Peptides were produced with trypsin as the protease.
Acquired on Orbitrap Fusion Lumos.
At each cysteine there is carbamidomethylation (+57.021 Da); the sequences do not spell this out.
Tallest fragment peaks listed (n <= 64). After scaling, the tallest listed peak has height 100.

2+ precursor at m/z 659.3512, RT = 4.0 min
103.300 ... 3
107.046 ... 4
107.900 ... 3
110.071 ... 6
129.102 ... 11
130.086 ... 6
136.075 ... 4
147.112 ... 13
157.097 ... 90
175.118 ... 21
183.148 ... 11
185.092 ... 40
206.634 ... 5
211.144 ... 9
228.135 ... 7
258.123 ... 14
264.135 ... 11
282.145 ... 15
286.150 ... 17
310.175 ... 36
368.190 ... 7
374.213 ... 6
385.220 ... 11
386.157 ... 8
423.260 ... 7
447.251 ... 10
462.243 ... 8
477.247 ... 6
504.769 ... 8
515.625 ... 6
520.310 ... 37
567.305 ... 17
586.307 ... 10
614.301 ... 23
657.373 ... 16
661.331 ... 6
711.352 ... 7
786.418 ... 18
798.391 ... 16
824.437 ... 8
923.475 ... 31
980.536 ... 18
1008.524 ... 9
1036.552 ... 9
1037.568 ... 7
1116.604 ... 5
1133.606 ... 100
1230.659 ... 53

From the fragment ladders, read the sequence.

Precursor at m/z 659.3512 and 2+, hence neutral mass 1316.688 Da.

Reading the y ions from the C-terminus, with water plus a proton (19.018) as the start:
y1 147.112: +128.094 = K
y2 310.175: +163.063 = Y
y3 423.260: +113.085 = L/I
y4 520.310: +97.050 = P
y5 657.373: +137.063 = H
y6 786.418: +129.045 = E
y7 923.475: +137.057 = H
y8 1036.552: +113.077 = L/I
y9 1133.606: +97.054 = P
y10 1230.659: +97.053 = P
The whole peptide (MH+) lies 87.04 above the last y ion, matching S

b ladder as read from the N-terminus, with a proton (1.007) as the base:
b2 185.092: +184.085 = a gap, perhaps P + S
b3 282.145: +97.053 = P
b? 661.331: +379.186 = an unassigned stretch
b? 798.391: +137.060 = H
b? 1008.524: +210.133 = a gap, perhaps L/I + P
From the final b ion to the whole peptide (MH+ minus water): 291.16 = a gap, perhaps K + Y

Peptide: SPPLHEHPLYK | calculated mass: 1316.688 Da. These steps cannot tell L from I.

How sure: 99%
Fragment assignments:
110.07,immonium H
129.10,y1-H2O
130.09,y1-NH3
136.08,immonium Y
147.11,y1
157.10,a2
183.15,internal PL-CO
185.09,b2
211.14,internal PL
264.14,b3-H2O
282.15,b3
310.18,y2
423.26,y3
462.24,y7++
477.25,internal PLHE
504.77,b9++
520.31,y4
567.31,y9++
586.31,b10++
614.30,internal PLHEH
657.37,y5
661.33,b6
711.35,internal PPLHEH
786.42,y6
798.39,b7
923.48,y7
980.54,a9
1008.52,b9
1036.55,y8
1133.61,y9
1230.66,y10